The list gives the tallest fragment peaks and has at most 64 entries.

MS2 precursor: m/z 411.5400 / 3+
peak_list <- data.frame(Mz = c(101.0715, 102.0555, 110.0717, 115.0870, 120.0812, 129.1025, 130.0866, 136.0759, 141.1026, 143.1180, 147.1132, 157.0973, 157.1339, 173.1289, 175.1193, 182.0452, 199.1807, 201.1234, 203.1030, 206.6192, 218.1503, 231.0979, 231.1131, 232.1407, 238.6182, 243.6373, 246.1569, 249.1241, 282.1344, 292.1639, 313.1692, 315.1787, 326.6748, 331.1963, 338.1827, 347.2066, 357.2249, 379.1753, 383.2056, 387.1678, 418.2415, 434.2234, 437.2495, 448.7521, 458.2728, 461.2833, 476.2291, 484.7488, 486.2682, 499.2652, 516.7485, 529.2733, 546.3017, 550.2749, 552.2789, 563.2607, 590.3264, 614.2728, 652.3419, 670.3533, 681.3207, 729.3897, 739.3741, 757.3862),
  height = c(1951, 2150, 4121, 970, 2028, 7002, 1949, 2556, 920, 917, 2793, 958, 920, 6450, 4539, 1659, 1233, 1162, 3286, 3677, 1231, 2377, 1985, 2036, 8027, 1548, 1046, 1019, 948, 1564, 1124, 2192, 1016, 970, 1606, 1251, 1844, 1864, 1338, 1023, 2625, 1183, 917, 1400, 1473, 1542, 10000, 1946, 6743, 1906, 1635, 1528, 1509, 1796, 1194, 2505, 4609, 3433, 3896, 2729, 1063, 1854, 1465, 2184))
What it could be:
- SLREPSSPM[Oxidation]GR | 99%
Theoretical neutral mass: 1231.5979 Da
Cleavages seen: 9 of 10
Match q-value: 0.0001
Protein: DENN domain-containing protein 4B (Dennd4b, Q3U1Y4)
Position in protein: 945-955
Species: Mus musculus
Residues whose order the peaks leave open: S1-L2
Peak identities:
102.0555	immonium E
173.1289	a2
175.1193	y1
201.1234	b2
206.6192	y4-CH4SO 2+
232.1407	y2
238.6182	y4 2+
243.6373	b4 2+
282.1344	y5 2+
292.1639	b5 2+
315.1787	y3-CH4SO
326.6748	b6-H2O 2+
357.2249	b3
379.1753	y3
383.2056	int. REP
458.2728	a4
476.2291	y4
484.7488	y9-CH4SO 2+
486.2682	b4
499.2652	y5-CH4SO
516.7485	y9 2+
563.2607	y5
652.3419	b6-H2O
670.3533	b6
729.3897	a7
739.3741	b7-H2O
757.3862	b7

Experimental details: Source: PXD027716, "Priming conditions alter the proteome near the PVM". This sample is of Mus musculus origin. Sample conditions: strain: T. gondii ME49 expressing GFP and luciferase; material: bone marrow-derived dendritic cells; treatment: Toxoplasma gondii infection; time: 2 h post-infection. The enzyme used for digestion was trypsin. The instrument in this experiment was Q Exactive HF; ions were fragmented by HCD.